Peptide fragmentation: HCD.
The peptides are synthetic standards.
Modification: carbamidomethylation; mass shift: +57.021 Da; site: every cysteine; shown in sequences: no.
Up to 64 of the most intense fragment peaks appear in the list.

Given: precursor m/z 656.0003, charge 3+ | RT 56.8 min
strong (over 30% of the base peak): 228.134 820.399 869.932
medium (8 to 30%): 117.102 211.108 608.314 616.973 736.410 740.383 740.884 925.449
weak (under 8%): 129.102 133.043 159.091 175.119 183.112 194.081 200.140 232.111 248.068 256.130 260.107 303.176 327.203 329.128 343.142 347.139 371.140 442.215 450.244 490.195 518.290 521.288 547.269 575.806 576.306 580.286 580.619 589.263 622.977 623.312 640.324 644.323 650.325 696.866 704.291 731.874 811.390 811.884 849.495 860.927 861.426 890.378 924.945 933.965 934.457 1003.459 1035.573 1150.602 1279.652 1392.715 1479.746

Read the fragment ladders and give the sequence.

For precursor m/z 656.0003 and charge 3+: neutral mass 1964.979 Da.

y-ion series, C-terminus onward, starting at 19.018 (water plus a proton):
y1 175.119: +156.101 = R
y2 303.176: +128.057 = Q
y3 450.244: +147.068 = F
y4 521.288: +71.044 = A
y5 608.314: +87.026 = S
y6 736.410: +128.096 = K
y7 849.495: +113.085 = L/I
y8 1035.573: +186.078 = W
y9 1150.602: +115.029 = D
y10 1279.652: +129.050 = E
What is left from the last y ion to MH+: 686.33 = a stretch that the mass alone does not identify

b ladder as read from the N-terminus, with a proton (1.007) as the base:
b2 228.134: +227.127 = possibly A + R, or L/I + N, or Q + V
b3 327.203: +99.069 = V

Across the two ladders, b 327.203 to the complement of y 1279.652: 360.14 = a stretch that the mass alone does not identify

Reading, N- to C-terminus: [gap 227.127]V[gap 360.14]EDWLKSAFQR (unresolved stretches are given as masses). L stands for leucine or isoleucine, which have the same mass.

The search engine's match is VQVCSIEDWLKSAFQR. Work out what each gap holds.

227.127: VQ, 227.127 by calculation
360.14: C(+57.02)SI, 360.147 by calculation
The peptide's calculated mass is 1964.978 Da.

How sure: 0.99
Annotation:
133.043: Imm-C(cam)
159.091: Imm-W
175.119: y1
200.140: a2
211.108: b2-NH3
228.134: b2
232.111: internal-VC-CO
248.068: internal-CS
260.107: internal-VC
303.176: y2
327.203: b3
329.128: internal-VCS-H2O
347.139: internal-VCS
450.244: y3
490.195: internal-CSIE
518.290: y8++
521.288: y4
547.269: y13+++
575.806: y9++
576.306: y9++ isotope
608.314: y5
622.977: y15+++
640.324: y10++
650.325: parent-NH3+++
696.866: y11++
731.874: y12-NH3++
736.410: y6
740.383: y12++
740.884: y12++ isotope
811.390: y13-H2O++
811.884: y13-NH3++
820.399: y13++
849.495: y7
860.927: y14-H2O++
861.426: y14-NH3++
869.932: y14++
925.449: y15-NH3++
933.965: y15++
1035.573: y8
1150.602: y9
1279.652: y10
1392.715: y11
1479.746: y12